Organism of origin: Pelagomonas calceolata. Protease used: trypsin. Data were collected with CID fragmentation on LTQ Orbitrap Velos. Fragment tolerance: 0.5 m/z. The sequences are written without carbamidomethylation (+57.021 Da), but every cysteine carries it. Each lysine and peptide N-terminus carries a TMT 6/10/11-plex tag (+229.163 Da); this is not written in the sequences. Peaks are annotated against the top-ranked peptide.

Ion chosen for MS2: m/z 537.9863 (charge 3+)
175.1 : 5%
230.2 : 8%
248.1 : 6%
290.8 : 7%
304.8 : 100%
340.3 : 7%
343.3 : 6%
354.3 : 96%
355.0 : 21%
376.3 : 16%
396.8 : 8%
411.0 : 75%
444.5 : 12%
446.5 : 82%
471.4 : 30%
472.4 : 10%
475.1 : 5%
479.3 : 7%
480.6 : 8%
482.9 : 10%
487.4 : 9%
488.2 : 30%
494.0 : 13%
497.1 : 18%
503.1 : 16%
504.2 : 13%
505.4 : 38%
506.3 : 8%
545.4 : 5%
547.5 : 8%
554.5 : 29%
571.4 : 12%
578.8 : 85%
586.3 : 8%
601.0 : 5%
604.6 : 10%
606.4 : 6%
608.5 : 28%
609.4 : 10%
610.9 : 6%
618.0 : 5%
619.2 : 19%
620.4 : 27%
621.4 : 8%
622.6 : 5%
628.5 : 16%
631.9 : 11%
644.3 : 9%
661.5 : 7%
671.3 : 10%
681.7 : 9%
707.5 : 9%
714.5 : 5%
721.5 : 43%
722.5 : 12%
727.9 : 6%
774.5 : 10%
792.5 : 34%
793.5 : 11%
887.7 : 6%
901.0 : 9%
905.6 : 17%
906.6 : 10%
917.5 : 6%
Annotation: 376.3 is y1 | 505.4 is y2 | 620.4 is y3 | 721.5 is y4 | 792.5 is y5 | 396.8 is y5++ | 905.6 is y6 | 503.1 is y7++ | 571.4 is y8++ | 471.4 is b3 | 608.5 is b4 | 304.8 is b4++ | 707.5 is b5 | 354.3 is b5++ | 411.0 is b6++ | 446.5 is b7++ | 497.1 is b8++ | 554.5 is b9++ | 774.5 is y5-H2O | 444.5 is y6-H2O++ | 494.0 is y7-H2O++ | 340.3 is b2-H2O | 545.4 is b9-H2O++ | 619.2 is b10++ or y9-H2O++ | 472.4 is b3 M+1 | 506.3 is y2 M+1 | 609.4 is b4 M+1 | 621.4 is y3 M+1 | 722.5 is y4 M+1 | 793.5 is y5 M+1 | 906.6 is y6 M+1
Sequences that fit:
- GALHVLATDEK 99%
Elemental formula: C66[13C]8H124N16[15N]2O21; Theoretical neutral mass: 1610.9398 Da; Error: -1.7 ppm; Matched intensity: 69%; Backbone bonds with an ion: 8 of 10; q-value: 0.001; Measured neutral mass: 1610.937 Da; Residues the ladder does not order: G1-L3